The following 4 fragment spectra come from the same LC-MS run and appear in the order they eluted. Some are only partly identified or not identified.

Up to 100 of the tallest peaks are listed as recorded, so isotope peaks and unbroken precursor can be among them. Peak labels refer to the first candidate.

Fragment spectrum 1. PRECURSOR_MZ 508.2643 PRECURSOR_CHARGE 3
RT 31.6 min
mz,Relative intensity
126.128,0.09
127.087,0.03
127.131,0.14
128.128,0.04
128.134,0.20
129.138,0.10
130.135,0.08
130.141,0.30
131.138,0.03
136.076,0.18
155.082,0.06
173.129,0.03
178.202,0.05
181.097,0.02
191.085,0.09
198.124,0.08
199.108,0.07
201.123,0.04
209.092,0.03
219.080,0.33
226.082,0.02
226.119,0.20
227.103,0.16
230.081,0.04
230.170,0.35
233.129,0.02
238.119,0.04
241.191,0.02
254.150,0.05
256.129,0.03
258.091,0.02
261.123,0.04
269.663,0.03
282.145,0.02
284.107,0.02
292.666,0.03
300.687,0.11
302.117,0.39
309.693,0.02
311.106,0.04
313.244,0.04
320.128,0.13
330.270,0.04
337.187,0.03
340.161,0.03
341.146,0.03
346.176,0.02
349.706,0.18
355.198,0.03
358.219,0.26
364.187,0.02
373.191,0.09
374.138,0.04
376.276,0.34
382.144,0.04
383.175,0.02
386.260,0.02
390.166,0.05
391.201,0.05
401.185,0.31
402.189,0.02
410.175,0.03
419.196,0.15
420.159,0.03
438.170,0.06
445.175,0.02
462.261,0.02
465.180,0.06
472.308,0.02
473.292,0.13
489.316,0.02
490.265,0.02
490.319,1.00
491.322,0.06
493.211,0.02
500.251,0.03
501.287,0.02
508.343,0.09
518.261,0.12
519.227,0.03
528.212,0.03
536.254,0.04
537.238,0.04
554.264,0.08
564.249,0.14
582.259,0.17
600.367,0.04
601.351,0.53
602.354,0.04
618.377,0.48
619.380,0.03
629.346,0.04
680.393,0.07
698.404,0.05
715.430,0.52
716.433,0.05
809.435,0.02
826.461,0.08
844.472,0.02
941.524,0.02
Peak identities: y1 at 376.276 | y2 at 490.319 | y3 at 618.377 | y3²⁺ at 309.693 | y4 at 715.430 | y4²⁺ at 358.219 | y5 at 844.472 | y6 at 941.524 | b2 at 219.080 | b3 at 320.128 | b4 at 419.196 | b5 at 582.259 | y2-H2O at 472.308 | y2-NH3 at 473.292 | y3-H2O at 600.367 | y3-NH3 at 601.351 | y4-NH3 at 698.404 | y4-NH3²⁺ at 349.706 | y5-H2O at 826.461 | y6-H2O²⁺ at 462.261 | b2-CH4SO at 155.082 | b3-CH4SO at 256.129 | b3-H2O at 302.117 | b4-CH4SO at 355.198 | b4-H2O at 401.185 | b5-CH4SO at 518.261 | b5-H2O at 564.249 | a2 at 191.085 | a4 at 391.201 | a5 at 554.264 | TV-CO internal at 173.129 | PQ-CO internal at 198.124 | PE-CO internal at 199.108 | TV internal at 201.123 | PE-H2O internal at 209.092 | PQ internal at 226.119 | PE internal at 227.103 | YP-CO internal at 233.129 | YP internal at 261.123 | PQN internal at 340.161 | TVY-H2O internal at 346.176 | TVY internal at 364.187 | YPE internal at 390.166 | imm(Y) at 136.076 | whole tag at 230.170 | reporter ion at 126.128 | reporter ion at 127.131 | reporter ion at 128.128 | reporter ion at 128.134 | reporter ion at 129.138 | reporter ion at 130.135 | reporter ion at 130.141 | reporter ion at 131.138 | b4-H2O isotope at 402.189 | y2 isotope at 491.322 | y3-NH3 isotope at 602.354 | y3 isotope at 619.380 | y4 isotope at 716.433
Candidate sequences:
- M(ox)ATVYPEPQNK(tmt) - 0.99

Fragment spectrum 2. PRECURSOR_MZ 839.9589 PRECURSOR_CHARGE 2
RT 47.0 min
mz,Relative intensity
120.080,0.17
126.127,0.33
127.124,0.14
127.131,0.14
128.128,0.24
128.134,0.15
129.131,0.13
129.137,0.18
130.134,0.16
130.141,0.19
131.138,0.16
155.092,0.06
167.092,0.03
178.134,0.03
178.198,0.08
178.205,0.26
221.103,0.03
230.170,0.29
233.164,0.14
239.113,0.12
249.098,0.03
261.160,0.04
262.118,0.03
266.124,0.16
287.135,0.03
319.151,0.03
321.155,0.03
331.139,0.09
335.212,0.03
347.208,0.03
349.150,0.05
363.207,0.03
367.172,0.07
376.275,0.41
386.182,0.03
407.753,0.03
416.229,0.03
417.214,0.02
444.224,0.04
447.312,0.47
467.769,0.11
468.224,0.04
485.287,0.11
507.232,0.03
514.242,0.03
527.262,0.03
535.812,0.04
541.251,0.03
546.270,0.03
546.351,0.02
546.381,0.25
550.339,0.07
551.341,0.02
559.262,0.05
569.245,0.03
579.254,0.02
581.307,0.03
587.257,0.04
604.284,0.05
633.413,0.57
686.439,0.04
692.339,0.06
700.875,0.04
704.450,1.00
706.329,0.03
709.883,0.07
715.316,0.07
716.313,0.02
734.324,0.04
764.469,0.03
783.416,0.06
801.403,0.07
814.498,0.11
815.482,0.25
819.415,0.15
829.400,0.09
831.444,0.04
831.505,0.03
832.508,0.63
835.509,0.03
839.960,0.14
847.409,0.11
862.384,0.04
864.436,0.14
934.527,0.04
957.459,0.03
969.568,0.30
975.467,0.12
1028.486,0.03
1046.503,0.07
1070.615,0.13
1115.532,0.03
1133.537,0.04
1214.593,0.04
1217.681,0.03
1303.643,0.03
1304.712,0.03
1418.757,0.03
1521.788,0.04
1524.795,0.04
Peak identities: y1 at 376.275 | y2 at 447.312 | y3 at 546.381 | y4 at 633.413 | y5 at 704.450 | y6 at 832.508 | y7 at 969.568 | y7²⁺ at 485.287 | y8 at 1070.615 | y8²⁺ at 535.812 | y9 at 1217.681 | y10 at 1304.712 | y12 at 1418.757 | y12²⁺ at 709.883 | y13²⁺ at 783.416 | b2 at 261.160 | b8 at 847.409 | b9 at 975.467 | b10 at 1046.503 | b11 at 1133.537 | b13 at 1303.643 | y5-H2O at 686.439 | y6-H2O at 814.498 | y6-NH3 at 815.482 | y12-H2O²⁺ at 700.875 | b5-H2O at 444.224 | b7-H2O at 692.339 | b8-H2O at 829.400 | b9-H2O at 957.459 | b10-H2O at 1028.486 | b11-H2O at 1115.532 | b12-H2O at 1214.593 | a2 at 233.164 | a8 at 819.415 | precursor-NH3²⁺ at 831.444 | precursor²⁺ at 839.960 | TH-H2O internal at 221.103 | TH internal at 239.113 | FGG internal at 262.118 | HQ internal at 266.124 | QAS internal at 287.135 | FGGS internal at 349.150 | THQ internal at 367.172 | FTH internal at 386.182 | FTHQ internal at 514.242 | imm(F) at 120.080 | whole tag at 230.170 | reporter ion at 126.127 | reporter ion at 127.124 | reporter ion at 127.131 | reporter ion at 128.128 | reporter ion at 128.134 | reporter ion at 129.131 | reporter ion at 129.137 | reporter ion at 130.134 | reporter ion at 130.141 | reporter ion at 131.138
Candidate sequences:
- LFGGSFTHQASVAK(tmt) - 0.99

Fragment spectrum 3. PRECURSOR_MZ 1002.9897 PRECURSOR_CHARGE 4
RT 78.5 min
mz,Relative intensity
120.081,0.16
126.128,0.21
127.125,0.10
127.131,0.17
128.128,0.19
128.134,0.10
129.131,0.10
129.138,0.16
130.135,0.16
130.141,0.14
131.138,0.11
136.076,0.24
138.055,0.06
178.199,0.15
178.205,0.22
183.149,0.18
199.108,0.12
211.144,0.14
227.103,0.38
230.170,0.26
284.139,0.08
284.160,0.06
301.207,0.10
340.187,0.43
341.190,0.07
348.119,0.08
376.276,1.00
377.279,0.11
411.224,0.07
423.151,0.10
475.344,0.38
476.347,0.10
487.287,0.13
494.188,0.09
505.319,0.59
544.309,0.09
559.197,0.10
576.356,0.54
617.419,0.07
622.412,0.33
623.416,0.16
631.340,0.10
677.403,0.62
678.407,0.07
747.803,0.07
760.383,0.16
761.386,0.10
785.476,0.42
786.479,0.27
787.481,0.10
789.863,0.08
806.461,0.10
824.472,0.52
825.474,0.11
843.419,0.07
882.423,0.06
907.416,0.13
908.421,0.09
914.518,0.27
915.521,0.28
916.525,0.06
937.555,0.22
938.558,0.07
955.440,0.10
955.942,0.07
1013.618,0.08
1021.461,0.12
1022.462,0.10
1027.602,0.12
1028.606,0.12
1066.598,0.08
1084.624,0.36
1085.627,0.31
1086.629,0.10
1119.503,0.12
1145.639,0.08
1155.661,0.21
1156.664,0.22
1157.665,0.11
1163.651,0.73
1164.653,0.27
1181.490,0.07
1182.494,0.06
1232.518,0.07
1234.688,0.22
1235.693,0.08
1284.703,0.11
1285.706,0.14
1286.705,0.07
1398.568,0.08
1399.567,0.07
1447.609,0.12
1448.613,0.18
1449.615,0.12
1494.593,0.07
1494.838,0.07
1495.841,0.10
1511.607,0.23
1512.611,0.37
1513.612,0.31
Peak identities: y1 at 376.276 | y2 at 505.319 | y3 at 576.356 | y4 at 677.403 | y5 at 824.472 | y6 at 937.555 | y7 at 1066.598 | y8 at 1163.651 | y9 at 1234.688 | b4 at 423.151 | b5 at 494.188 | y5-H2O at 806.461 | y8-H2O at 1145.639 | b3-H2O at 348.119 | PEL internal at 340.187 | APEL internal at 411.224 | PWC(cam)D internal at 559.197 | imm(F) at 120.081 | imm(Y) at 136.076 | whole tag at 230.170 | reporter ion at 126.128 | reporter ion at 127.125 | reporter ion at 127.131 | reporter ion at 128.128 | reporter ion at 128.134 | reporter ion at 129.131 | reporter ion at 129.138 | reporter ion at 130.135 | reporter ion at 130.141 | reporter ion at 131.138 | PEL internal isotope at 341.190 | y1 isotope at 377.279 | y4 isotope at 678.407 | y5 isotope at 825.474 | y6 isotope at 938.558 | y8 isotope at 1164.653 | y9 isotope at 1235.693
Candidate sequences:
- DSYGASSPWC(cam)DYQLRPNFTIAM(ox)VVAPELFTAEK(tmt) - 0.80

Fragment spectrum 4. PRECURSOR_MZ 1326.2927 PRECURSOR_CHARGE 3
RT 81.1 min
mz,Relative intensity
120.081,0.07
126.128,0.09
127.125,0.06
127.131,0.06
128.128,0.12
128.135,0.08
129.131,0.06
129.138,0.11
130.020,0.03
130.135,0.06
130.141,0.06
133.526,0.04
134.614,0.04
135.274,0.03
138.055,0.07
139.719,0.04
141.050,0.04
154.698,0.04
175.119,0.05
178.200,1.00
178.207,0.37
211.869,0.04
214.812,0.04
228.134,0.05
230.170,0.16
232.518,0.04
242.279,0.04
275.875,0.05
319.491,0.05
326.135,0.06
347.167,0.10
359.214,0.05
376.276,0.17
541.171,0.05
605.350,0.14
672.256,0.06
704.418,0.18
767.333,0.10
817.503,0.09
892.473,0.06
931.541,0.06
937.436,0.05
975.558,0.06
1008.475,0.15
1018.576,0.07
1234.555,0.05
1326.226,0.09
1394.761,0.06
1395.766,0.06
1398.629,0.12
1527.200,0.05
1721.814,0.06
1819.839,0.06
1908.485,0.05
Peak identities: y1 at 175.119 | y3 at 347.167 | y7 at 767.333 | y9 at 937.436 | y10 at 1008.475 | y13 at 1398.629 | b3 at 605.350 | b4 at 704.418 | b5 at 817.503 | b6 at 931.541 | b7 at 1018.576 | b10 at 1394.761 | y16-NH3 at 1721.814 | imm(F) at 120.081 | whole tag at 230.170 | reporter ion at 126.128 | reporter ion at 127.125 | reporter ion at 127.131 | reporter ion at 128.128 | reporter ion at 128.135 | reporter ion at 129.131 | reporter ion at 129.138 | reporter ion at 130.135 | reporter ion at 130.141 | b10 isotope at 1395.766
Candidate sequences:
- (tmt)-VFEVINSYNVGC(cam)GPGGGDDALQVFQDAGLAFSDGDR as its M+1 isotope - 0.85

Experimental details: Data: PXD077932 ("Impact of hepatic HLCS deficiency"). Origin (species): Mus musculus. Sample conditions: run type: fraction series; material: liver; genotype: Hlcs floxed; time: 24 h fasted; tmt mix: eGFP-injected control and iCre-injected Hlcs liver knockout; fraction: 7. Proteolysis: trypsin. Run on Orbitrap Fusion Lumos, fragmented with HCD.